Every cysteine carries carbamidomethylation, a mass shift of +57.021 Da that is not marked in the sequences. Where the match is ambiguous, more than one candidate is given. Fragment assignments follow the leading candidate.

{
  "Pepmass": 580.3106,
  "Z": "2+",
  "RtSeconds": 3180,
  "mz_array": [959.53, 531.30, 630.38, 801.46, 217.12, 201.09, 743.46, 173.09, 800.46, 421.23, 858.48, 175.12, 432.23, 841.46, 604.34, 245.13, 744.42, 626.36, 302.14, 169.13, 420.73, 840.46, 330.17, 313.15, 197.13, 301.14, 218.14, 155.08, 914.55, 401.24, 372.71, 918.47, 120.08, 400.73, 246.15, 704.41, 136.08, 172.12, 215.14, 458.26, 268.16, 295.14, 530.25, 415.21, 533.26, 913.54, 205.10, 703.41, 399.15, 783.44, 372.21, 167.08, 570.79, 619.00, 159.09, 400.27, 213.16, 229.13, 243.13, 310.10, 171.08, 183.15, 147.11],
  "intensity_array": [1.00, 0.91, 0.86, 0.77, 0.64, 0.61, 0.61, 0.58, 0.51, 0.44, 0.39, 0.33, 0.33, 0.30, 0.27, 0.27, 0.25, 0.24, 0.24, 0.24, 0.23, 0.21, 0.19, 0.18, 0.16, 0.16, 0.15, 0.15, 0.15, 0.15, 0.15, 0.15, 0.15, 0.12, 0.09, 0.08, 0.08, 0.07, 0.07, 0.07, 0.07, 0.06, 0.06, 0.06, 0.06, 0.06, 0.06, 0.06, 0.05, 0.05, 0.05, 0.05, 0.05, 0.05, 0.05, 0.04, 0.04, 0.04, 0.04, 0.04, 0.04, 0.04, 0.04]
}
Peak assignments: 175.12: y1; 432.23: y3; 531.30: y4; 630.38: y5; 743.46: y6; 858.48: y7; 959.53: y8; 201.09: b2; 530.25: b5; 229.13: y2-NH3; 415.21: y3-NH3; 841.46: y7-NH3; 421.23: y7-NH3²⁺; 399.15: b4-H2O; 173.09: a2; 213.16: LV internal; 330.17: TDL internal; 159.09: Imm-W
Top hit: AETDLVVWAR (prob. 99%)
Modified residues: none | Mass error: +2.9 ppm | Intensity explained: 50% | Organism: Brucella abortus | Observed mass: 1158.607 Da

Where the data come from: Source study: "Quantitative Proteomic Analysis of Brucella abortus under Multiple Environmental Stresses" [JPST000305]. The sample comes from Brucella abortus. Sample details: strain: 104-M; material: cells. Cleaved with trypsin. What were the spectra measured on? Q Exactive.